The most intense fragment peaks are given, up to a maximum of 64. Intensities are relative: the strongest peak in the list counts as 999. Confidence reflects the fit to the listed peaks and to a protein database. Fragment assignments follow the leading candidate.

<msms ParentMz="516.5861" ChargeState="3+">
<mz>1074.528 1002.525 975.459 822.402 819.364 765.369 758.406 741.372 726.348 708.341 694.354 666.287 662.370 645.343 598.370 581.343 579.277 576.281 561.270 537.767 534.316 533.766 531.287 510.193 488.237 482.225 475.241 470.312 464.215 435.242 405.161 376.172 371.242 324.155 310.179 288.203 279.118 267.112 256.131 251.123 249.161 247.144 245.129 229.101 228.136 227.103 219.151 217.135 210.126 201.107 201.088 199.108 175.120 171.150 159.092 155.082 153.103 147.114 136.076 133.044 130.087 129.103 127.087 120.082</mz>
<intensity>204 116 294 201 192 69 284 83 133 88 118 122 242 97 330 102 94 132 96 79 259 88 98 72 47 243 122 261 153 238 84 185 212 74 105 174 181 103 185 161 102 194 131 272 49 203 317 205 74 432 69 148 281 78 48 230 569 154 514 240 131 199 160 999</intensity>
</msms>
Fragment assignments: 175.120 (y1); 288.203 (y2); 435.242 (y3); 534.316 (y4); 662.370 (y5); 822.402 (y6); 533.766 (y8²⁺); 155.082 (b2); 256.131 (b3); 482.225 (b5); 579.277 (b6); 726.348 (b7); 371.242 (y3-CH4SO); 470.312 (y4-CH4SO); 598.370 (y5-CH4SO); 645.343 (y5-NH3); 758.406 (y6-CH4SO); 1002.525 (y8-CH4SO); 464.215 (b5-H2O); 561.270 (b6-H2O); 708.341 (b7-H2O); 127.087 (a2); 228.136 (a3); 324.155 (internal PEP); 405.161 (internal PFC[+57.0215]); 120.082 (F immonium); 133.044 (C(cam) immonium)
Potential peptides:
1. GPTPEPFC[+57.0215]QVM[+15.9949]LR - 99%
Elemental formula: C67H106N18O20S2; Calculated mass: 1546.7272 Da; Mass error: +6.0 ppm; Intensity explained: 47%; Bond coverage: 10 of 12; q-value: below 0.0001; Neutral mass: 1546.736 Da

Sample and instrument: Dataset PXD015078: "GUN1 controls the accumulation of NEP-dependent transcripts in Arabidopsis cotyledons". The biological material was derived from Arabidopsis thaliana. Experimental condition: strain: Col-0; genotype: wild type; material: seedlings (cotyledons); treatment: lincomycin; time: 6 days after sowing; extract: soluble protein fraction. Enzyme: trypsin. The mass spectrometer used for acquisition was Q Exactive.